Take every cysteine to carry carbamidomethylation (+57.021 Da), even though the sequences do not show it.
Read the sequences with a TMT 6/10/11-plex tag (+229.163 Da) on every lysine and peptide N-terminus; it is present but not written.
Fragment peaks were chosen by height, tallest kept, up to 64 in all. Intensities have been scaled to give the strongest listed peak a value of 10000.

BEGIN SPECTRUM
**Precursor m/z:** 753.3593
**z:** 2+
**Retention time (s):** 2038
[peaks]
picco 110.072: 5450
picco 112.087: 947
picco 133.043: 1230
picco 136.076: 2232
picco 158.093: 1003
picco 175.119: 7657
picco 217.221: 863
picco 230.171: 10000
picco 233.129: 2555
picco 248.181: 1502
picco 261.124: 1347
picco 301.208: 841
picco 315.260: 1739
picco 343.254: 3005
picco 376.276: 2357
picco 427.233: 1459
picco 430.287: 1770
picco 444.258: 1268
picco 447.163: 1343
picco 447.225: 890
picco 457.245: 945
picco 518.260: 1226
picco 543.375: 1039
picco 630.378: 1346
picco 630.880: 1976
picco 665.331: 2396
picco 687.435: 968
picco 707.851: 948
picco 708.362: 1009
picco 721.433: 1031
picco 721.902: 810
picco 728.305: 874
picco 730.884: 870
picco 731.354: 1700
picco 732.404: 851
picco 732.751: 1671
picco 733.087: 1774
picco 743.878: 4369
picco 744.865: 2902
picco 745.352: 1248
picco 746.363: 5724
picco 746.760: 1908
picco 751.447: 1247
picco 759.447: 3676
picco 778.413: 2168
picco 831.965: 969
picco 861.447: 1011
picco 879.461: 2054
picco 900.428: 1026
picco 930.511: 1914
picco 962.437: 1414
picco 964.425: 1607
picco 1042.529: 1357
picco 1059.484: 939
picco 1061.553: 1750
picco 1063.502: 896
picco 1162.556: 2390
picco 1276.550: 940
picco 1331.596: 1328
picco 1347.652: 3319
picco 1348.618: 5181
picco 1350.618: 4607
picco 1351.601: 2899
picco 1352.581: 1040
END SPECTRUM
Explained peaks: 230.171 [intact tag]; 175.119 [y(1)+]; 665.331 [b(4)+]; 136.076 [immonium Y]; 778.413 [b(5)+]; 879.461 [b(6)+]; 1042.529 [b(7)+]; 447.163 [y(3)-NH3+]; 1331.596 [b(9)+]; 133.043 [immonium C(cam)]; 518.260 [b(3)+]; 861.447 [b(6)-H2O+]; 158.093 [y(1)-NH3+]; 112.087 [immonium R-NH3]; 1059.484 [y(8)+]; 447.225 [b(2)+]; 728.305 [y(5)+]
Candidate peptides:
1. GCAFLTYCER (confident, 99%)
Modified residues: only the fixed ones; Chemical formula: C62[13C]4H101N16[15N]O19S2; Calculated monoisotopic mass: 1504.7006 Da; Explained intensity: 30%; Cleavages seen: 7 of 9; Measured neutral mass: 1504.704 Da

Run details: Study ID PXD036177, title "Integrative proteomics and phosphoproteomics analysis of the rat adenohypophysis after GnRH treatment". The material is from Rattus norvegicus. Proteolysis: trypsin. Fragmentation: HCD; instrument: Q Exactive HF.